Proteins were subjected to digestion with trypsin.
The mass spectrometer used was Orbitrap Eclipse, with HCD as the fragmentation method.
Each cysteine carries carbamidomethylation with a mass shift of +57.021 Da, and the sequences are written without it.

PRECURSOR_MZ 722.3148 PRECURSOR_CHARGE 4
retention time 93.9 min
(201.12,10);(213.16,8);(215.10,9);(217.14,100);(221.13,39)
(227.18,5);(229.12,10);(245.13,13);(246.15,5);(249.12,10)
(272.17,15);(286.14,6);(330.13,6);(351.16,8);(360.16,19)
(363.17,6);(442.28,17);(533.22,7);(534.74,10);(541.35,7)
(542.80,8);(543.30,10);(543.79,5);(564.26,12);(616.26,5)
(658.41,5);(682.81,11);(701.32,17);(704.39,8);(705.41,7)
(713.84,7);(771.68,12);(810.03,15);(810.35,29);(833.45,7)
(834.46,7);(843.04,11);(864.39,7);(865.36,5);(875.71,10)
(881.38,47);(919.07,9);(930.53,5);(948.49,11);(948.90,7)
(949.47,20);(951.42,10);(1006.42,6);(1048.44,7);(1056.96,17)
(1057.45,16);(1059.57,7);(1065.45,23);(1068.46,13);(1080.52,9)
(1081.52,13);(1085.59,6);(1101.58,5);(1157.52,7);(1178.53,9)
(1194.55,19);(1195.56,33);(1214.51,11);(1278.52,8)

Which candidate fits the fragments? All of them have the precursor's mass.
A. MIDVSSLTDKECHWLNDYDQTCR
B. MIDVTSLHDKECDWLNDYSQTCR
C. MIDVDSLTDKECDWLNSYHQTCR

MIDVDSLTDKECDWLNSYHQTCR (C).

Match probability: 0.99
Fragment ions: 201.12 int SL, 215.10 int DV, 217.14 a2, 229.12 int ID, 245.13 b2, 330.13 int DVD, 351.16 y5(2+), 360.16 b3, 533.22 y8(2+), 564.26 y4, 682.81 y10(2+), 701.32 y5, 771.68 y18(3+), 810.03 y19(3+), 843.04 y20(3+), 864.39 y6, 881.38 y21(3+), 919.07 y22(3+), 948.90 y14(2+), 951.42 y7, 1006.42 y15(2+), 1048.44 y8-NH3, 1056.96 y16(2+), 1065.45 y8, 1178.53 y9, 1214.51 y19(2+)
Probably mixed in: TFNMDEYVGLPR/2 at m/z 721.33, with 249.12 b2, 272.17 y2, 363.17 b3, 442.28 y4, 541.35 y5, 833.45 y7